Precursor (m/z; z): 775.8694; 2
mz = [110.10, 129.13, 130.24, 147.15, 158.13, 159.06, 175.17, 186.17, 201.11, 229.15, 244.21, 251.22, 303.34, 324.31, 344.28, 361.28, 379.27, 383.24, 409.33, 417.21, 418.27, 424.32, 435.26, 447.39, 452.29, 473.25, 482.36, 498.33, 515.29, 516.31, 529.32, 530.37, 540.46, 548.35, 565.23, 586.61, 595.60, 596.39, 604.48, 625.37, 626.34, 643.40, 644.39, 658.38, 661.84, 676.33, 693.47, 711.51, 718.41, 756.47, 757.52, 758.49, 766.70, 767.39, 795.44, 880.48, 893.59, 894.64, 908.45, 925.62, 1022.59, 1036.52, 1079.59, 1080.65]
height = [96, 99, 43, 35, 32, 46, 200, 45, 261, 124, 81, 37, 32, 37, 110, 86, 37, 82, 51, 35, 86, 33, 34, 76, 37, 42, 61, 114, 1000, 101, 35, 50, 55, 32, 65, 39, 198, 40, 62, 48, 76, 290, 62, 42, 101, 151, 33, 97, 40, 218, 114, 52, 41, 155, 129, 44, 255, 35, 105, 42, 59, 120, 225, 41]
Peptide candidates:
* DLDQGEHLQPGWR (prob. 99%)
Mods: none; Molecular formula: C67H99N21O22; Matched intensity: 71%; Bonds covered: 12 of 12; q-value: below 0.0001
Peak identities:
H immonium: 110.10
y1-NH3: 158.13
W immonium: 159.06
y1: 175.17
a2: 201.11
b2: 229.15
b3: 344.28
y2: 361.28
y3: 418.27
y7++: 447.39
y4-NH3: 498.33
y4: 515.29
y4 isotope: 516.31
b5: 529.32
y9++: 540.46
y10++: 604.48
y5-H2O: 625.37
y5-NH3: 626.34
y5: 643.40
y5 isotope: 644.39
b6: 658.38
y11++: 661.84
y12++: 718.41
y6: 756.47
y6 isotope: 757.52
b7: 795.44
a8: 880.48
y7: 893.59
y7 isotope: 894.64
b8: 908.45
y8: 1022.59
b9: 1036.52
y9: 1079.59
y9 isotope: 1080.65

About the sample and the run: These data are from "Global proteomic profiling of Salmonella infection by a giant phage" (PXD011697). Digestion protease: trypsin. Spectrometer: Orbitrap Fusion Lumos. Expect fragment mass errors of up to 0.5 m/z.